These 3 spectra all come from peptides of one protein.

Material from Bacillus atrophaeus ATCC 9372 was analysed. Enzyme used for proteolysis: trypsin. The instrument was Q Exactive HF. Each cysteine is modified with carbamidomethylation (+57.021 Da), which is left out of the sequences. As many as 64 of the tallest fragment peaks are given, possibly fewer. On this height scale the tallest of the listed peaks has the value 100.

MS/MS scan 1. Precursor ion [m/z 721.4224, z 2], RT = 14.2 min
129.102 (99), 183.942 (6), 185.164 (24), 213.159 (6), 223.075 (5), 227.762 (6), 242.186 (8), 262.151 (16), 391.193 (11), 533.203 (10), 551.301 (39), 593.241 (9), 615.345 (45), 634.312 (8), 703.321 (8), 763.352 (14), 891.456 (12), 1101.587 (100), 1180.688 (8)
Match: VIKPLKEKDESR (confident)
Annotated peaks: y9 at 1101.59, y10^2 at 615.35, y9^2 at 551.30, a2 at 185.16, y2 at 262.15, y6 at 763.35, y7 at 891.46, y3 at 391.19, b10 at 1180.69, internal IK at 242.19, y5 at 634.31, b2 at 213.16

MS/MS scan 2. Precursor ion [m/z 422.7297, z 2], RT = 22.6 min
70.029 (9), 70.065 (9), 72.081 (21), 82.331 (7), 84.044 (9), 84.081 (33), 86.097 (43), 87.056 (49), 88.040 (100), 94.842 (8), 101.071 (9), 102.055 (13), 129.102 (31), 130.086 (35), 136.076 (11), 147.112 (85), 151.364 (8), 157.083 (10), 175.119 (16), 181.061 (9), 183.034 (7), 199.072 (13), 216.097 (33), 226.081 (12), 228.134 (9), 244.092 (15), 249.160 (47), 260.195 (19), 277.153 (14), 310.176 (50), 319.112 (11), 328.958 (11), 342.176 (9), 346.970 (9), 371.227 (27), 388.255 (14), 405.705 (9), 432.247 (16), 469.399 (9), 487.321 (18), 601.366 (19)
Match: NENVQIK (confident)
Annotated peaks: y1 at 147.11, a1 at 87.06, immonium L/I at 86.10, y1-NH3 at 130.09, a2 at 216.10, immonium K-NH3 at 84.08, y1-H2O at 129.10, y3-NH3 at 371.23, immonium V at 72.08, y2 at 260.20, y5 at 601.37, y4 at 487.32, b2 at 244.09, y3 at 388.26, immonium E at 102.06, b2-H2O at 226.08, internal NVQ at 342.18, internal VQ at 228.13, immonium E-H2O at 84.04, immonium Q at 101.07

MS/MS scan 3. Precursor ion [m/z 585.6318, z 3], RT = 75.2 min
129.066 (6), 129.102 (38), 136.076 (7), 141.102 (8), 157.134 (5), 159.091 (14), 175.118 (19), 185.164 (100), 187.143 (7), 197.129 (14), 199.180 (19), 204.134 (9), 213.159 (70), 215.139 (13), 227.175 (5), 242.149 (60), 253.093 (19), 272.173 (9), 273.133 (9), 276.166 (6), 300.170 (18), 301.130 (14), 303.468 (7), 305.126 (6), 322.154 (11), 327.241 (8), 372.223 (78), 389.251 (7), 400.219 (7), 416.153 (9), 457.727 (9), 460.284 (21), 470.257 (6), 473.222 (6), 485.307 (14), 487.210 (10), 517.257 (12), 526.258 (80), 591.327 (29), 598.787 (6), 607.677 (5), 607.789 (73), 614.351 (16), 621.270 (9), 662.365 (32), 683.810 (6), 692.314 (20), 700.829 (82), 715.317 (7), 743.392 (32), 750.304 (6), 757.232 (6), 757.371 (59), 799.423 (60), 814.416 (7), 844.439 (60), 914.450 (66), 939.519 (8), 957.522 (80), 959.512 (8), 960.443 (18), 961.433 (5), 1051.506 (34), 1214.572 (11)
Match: GAILWYHDHAMALTR (confident)
Annotated peaks: y11^2 at 700.83, y9^2 at 526.26, y3-NH3 at 372.22, y10^2 at 607.79, y8 at 914.45, y7 at 799.42, b3 at 242.15, y12^2 at 757.37, y9 at 1051.51, y6 at 662.37, y5 at 591.33, y4 at 460.28, y11-NH3^2 at 692.31, internal IL-CO at 199.18, y1 at 175.12, internal HD at 253.09, internal LW at 300.17, internal YH at 301.13, internal LT-H2O at 197.13, immonium W at 159.09, internal LT at 215.14, y9-H2O^2 at 517.26, y10 at 1214.57, internal WYH at 487.21, internal LW-CO at 272.17, y8^2 at 457.73, internal YHD at 416.15, internal YH-CO at 273.13, internal LT-CO at 187.14, y3 at 389.25, immonium Y at 136.08, y7^2 at 400.22, y10-H2O^2 at 598.79, y2 at 276.17, b2 at 129.07, internal IL at 227.18
Probably co-isolated: VILTEELPAGK/2 at m/z 585.34, with y2 at 204.13, b2 at 213.16, y5 at 485.31, y6 at 614.35, y7 at 743.39, y8 at 844.44, y9 at 957.52

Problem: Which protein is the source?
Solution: Spore copper-dependent laccase (Outer coat) (BATR1942_00660, A0ABN3Z8T9).

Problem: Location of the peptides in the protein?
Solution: NENVQIK (65-71), GAILWYHDHAMALTR (147-161), VIKPLKEKDESR (339-350).

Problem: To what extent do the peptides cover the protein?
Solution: Sequence coverage: 34/513 residues, 7%.